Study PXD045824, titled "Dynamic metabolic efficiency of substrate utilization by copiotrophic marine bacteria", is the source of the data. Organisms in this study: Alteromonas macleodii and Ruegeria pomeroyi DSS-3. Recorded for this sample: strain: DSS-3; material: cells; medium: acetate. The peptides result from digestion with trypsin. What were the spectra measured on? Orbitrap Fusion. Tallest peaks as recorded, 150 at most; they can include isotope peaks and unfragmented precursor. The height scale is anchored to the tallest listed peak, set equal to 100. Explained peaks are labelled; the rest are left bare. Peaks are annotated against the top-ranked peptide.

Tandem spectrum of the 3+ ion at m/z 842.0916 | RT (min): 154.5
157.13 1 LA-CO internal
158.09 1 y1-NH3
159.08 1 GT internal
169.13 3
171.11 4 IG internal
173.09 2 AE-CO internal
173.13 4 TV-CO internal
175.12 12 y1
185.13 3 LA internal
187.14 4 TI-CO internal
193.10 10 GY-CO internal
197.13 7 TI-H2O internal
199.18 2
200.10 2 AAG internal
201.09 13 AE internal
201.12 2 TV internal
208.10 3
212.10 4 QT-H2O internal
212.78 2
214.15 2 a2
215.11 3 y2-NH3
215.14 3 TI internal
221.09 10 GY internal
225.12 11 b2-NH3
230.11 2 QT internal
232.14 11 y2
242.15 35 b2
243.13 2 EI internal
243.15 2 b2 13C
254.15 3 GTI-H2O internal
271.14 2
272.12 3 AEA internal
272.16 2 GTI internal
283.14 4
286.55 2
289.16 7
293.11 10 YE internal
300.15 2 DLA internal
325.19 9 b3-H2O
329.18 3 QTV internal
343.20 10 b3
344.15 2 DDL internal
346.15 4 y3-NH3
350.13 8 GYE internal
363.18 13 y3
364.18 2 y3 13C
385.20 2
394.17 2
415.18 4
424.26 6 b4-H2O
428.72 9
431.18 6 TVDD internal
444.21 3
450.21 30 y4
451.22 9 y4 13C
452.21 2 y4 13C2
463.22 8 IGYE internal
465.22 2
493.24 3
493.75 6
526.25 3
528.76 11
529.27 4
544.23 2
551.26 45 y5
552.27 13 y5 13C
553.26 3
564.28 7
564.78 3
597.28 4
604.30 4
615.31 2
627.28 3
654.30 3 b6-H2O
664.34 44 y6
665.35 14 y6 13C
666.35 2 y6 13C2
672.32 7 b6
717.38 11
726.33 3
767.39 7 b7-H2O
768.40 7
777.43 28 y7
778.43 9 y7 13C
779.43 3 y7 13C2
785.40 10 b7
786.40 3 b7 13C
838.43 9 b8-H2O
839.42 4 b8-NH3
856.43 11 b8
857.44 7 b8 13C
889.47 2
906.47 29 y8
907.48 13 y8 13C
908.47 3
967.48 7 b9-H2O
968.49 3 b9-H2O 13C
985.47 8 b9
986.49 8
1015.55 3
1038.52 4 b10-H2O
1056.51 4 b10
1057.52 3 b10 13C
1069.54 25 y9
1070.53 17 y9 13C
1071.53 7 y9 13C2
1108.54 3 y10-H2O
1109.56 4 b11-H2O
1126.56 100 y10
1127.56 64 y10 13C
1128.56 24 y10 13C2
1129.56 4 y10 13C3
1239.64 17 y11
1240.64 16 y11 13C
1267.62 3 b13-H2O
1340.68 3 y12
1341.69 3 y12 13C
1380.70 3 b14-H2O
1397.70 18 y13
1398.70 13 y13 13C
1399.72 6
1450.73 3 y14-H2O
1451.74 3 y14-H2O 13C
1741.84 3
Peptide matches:
1. LQTVDDLAEAAGTIGYEILTSMGR (confident, 99%)
Formula: C108H178N28O39S | Theoretical neutral mass: 2523.2527 Da | Precursor mass error: +0.1 ppm | Bond coverage: 20 of 23 | Protein's organism: Ruegeria pomeroyi | Order not shown by the fragments: L1-Q2, V4-D6